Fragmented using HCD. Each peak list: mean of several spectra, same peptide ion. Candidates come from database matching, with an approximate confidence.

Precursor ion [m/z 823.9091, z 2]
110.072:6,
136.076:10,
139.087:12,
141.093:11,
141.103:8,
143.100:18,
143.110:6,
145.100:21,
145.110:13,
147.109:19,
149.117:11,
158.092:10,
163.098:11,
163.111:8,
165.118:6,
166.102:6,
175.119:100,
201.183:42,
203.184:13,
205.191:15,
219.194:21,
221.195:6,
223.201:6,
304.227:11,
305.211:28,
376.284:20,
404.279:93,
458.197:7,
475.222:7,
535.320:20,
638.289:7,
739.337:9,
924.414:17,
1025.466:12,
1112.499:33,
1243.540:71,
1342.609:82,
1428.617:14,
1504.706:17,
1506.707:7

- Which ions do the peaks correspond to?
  {"Y immonium": 136.08, "y1-NH3": 158.09, "y1": 175.12, "intact tag": 305.21, "a1": 376.28, "b1": 404.28, "y4-NH3": 458.20, "y4": 475.22, "b2": 535.32, "y5": 638.29, "y6": 739.34, "y8": 924.41, "y9": 1025.47, "y10": 1112.50, "y11": 1243.54}

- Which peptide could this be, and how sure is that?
  [iTRAQ8plex]-VMSTGQTYNADR
Probability: 99%

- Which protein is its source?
  Elongation factor 4 (lepA, P60785), residues 225 to 236.